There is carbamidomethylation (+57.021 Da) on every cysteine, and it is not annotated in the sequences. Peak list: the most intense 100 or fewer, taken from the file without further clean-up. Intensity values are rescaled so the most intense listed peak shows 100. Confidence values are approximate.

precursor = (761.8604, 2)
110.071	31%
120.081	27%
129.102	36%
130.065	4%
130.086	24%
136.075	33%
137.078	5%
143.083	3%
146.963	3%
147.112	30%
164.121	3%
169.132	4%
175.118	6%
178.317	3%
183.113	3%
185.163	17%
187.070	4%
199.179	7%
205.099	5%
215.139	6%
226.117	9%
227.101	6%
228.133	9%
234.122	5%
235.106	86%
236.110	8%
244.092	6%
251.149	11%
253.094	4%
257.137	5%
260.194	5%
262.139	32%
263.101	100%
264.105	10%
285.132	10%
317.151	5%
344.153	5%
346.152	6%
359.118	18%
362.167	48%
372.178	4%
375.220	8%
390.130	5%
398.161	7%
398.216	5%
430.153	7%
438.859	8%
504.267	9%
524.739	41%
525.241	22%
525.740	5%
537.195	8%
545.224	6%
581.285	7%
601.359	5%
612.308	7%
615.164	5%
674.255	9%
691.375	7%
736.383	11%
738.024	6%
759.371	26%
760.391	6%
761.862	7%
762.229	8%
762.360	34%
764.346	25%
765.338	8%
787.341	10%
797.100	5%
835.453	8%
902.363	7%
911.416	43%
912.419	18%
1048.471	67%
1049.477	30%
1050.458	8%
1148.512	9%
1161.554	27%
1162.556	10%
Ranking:
#1 DFVIHFMEEIDK (high, 99%)
Modified residues: none
Molecular formula: C70H103N15O21S
Calculated monoisotopic mass: 1521.7174 Da
Backbone bonds with an ion: 9 of 11
From protein: Actin-related protein 2/3 complex subunit 4 (ARPC4, P59998)
Residues: 133-144
Organism: Homo sapiens
Measured neutral mass: 1521.706 Da
Stretches of unproven order: D1-F2, M7-E8
Fragment matches:
imm(H)	110.07
imm(F)	120.08
y1-H2O	129.10
y1-NH3	130.09
y1	147.11
a2	235.11
a2 isotope	236.11
internal IH	251.15
internal HF-CO	257.14
y2	262.14
b2	263.10
b2 isotope	264.11
internal HF	285.13
b3-H2O	344.15
b3	362.17
y3	375.22
internal MEE	390.13
internal IHF	398.22
y4	504.27
y8(2+)	524.74
y8(2+) isotope	525.24
y8(2+) 2nd isotope	525.74
internal FMEE	537.20
y9(2+)	581.29
b5	612.31
b6	759.37
precursor(2+)	761.86
y6	764.35
y7	911.42
y7 isotope	912.42
y8	1048.47
y8 isotope	1049.48
b9	1148.51
y9	1161.55
y9 isotope	1162.56

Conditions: The sample material stems from Homo sapiens. Fragmentation by HCD.